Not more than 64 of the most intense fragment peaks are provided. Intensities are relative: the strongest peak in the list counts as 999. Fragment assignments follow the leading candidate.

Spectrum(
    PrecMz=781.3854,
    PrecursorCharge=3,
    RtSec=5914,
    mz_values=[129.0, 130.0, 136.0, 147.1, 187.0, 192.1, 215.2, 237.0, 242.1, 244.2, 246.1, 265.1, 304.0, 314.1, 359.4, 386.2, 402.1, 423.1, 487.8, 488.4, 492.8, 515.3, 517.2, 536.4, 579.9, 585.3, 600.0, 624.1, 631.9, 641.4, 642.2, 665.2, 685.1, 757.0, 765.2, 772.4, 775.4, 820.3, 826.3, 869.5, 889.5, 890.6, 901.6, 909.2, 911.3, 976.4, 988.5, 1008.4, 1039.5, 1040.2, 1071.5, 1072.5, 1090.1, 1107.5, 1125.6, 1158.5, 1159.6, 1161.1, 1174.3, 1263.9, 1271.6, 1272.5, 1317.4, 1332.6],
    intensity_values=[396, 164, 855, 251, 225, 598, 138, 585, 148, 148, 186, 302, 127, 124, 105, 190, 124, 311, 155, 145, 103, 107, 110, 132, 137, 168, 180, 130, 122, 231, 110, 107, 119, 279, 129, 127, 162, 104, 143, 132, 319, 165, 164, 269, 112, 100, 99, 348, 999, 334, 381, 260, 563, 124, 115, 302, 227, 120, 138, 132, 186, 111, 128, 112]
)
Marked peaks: 147.1 -> y1 +K, 423.1 -> y3 +YL, 665.2 -> y5 +IE, 909.2 -> y7 +ED, 1008.4 -> y8 +V, 1107.5 -> y9 +V, 889.5 -> y15(2+), 1039.5 -> y18(2+) +GNE, 1090.1 -> y19(2+) +T, 265.1 -> b2 +YT, 129.0 -> y1-H2O, 242.1 -> y2-H2O, 304.0 -> b3-H2O, 237.0 -> a2, 775.4 -> parent-H2O(3+), 136.0 -> imm(Y)
Proposed sequence: YTGNEAQDVEKVVEDIEYLK (confidence 0.90)
Modified residues: none
Elemental formula: C103H160N24O38
Theoretical neutral mass: 2341.1325 Da
Backbone bonds with an ion: 9 of 19
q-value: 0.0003
Species: Xenopus laevis
Measured neutral mass: 2341.134 Da

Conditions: The sample analysed here came from Xenopus laevis. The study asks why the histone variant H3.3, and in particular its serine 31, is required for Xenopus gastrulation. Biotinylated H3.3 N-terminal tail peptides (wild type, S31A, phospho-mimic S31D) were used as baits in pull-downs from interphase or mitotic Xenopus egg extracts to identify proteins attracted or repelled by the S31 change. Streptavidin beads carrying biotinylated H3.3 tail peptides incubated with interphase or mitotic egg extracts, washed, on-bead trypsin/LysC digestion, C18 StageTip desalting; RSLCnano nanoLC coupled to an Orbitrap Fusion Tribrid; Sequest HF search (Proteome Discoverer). The digest was prepared with trypsin. The fragmentation method was HCD. Expect fragment mass errors of up to 0.5 m/z.